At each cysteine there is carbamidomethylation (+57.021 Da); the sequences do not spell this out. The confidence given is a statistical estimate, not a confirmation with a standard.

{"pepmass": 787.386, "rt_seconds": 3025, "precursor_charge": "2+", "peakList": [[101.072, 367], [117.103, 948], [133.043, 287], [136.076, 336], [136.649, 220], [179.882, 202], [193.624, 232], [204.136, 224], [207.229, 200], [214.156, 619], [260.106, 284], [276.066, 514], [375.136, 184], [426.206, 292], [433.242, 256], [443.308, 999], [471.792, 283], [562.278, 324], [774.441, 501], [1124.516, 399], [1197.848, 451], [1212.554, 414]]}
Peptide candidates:
  VCDYYVVIETQGK: 99%
Monoisotopic mass: 1572.7494 Da; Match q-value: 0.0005; Source protein: Inosine/uridine-preferring nucleoside hydrolase domain-containing protein (HMPREF9195_01193, A0AA87NUJ0); Protein positions: 255-267; Residues the ladder does not order: V1-C2, Y4-V6, V7-I8, T10-Q11, G12-K13
Identified fragments: 101.07: Imm-Q; 133.04: Imm-C(cam); 136.08: Imm-Y; 204.14: y2; 260.11: b2; 375.14: b3; 426.21: int(YYV); 433.24: y4; 562.28: y5; 774.44: y7

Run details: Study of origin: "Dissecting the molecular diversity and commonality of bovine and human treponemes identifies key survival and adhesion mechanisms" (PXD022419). Recorded for this sample: material: cell pellet. The digesting enzyme was trypsin. The data come from Q Exactive.